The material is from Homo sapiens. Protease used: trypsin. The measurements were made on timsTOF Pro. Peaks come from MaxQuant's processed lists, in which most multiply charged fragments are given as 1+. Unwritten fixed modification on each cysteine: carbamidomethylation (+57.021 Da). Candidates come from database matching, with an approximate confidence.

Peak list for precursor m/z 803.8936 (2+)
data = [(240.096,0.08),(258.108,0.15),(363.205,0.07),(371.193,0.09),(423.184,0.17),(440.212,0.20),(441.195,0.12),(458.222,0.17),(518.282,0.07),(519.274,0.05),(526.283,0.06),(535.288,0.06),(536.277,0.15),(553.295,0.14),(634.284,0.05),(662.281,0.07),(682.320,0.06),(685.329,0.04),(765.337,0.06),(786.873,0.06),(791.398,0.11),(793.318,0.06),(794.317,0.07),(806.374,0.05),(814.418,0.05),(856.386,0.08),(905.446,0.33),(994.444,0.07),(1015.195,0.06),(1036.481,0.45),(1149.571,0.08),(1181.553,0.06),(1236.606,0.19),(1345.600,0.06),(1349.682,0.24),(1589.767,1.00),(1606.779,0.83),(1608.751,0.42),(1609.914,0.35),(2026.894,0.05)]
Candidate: QEISIMNCLHHPK
Chance of being right: 99%
Formula: C68H111N21O20S2 | Calculated monoisotopic mass: 1605.7756 Da | Precursor error: -1.8 ppm | Intensity explained: 52% | Backbone bonds with an ion: 8 of 12 | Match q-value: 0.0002
Annotation:
1606.78  p
1036.48  y8
905.45  y7
1349.68  y11
440.21  b4-18
1236.61  y10
458.22  b4
258.11  b2
553.30  b5-18
441.20  b4-17
791.40  y6
371.19  b3
240.10  b2-18
1149.57  y9
518.28  y4
682.32  b11^2+
1345.60  b11-18
685.33  b6-17